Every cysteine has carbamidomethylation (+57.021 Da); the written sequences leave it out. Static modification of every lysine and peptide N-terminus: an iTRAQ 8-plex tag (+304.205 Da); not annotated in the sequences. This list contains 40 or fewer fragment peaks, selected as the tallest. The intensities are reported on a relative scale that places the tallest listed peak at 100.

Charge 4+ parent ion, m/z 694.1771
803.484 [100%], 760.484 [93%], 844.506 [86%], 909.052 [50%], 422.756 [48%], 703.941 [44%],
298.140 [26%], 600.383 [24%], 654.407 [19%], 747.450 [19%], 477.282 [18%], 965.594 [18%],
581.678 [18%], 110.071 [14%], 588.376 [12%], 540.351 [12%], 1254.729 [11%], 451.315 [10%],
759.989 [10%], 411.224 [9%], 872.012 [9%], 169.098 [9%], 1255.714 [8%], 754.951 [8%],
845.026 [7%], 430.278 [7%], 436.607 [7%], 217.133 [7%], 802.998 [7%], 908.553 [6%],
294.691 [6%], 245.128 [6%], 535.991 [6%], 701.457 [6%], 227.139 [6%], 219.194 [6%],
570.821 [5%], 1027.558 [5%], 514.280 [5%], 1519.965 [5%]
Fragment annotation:
430.278: y(4)
600.383: y(6)
747.450: y(7)
844.506: y(8)
422.756: y(8)(2+)
1254.729: y(12)
540.351: b(5)(2+)
654.407: b(7)(2+)
703.941: b(8)(2+)
1519.965: b(9)
760.484: b(9)(2+)
909.052: b(12)(2+)
965.594: b(13)(2+)
570.821: y(11)-NH3(2+)
169.098: int(PA)
217.133: int(PF-CO)
245.128: int(PF)
298.140: int(PAE)
411.224: int(IPAE)
Leading candidate: SVGVKVEVIPAELPFGLAIAR
Certainty: probable, 90%
Chemical formula: C115[13C]14H217N31[15N]2O33 | Calculated mass: 2772.6727 Da | Mass error: +2.4 ppm | Share of listed intensity explained: 65%

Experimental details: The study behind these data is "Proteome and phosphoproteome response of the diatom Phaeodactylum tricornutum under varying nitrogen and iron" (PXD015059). The biological material was derived from Phaeodactylum tricornutum. Sample conditions: material: cells. Digestion of the proteins employed trypsin. Run on LTQ Orbitrap Velos.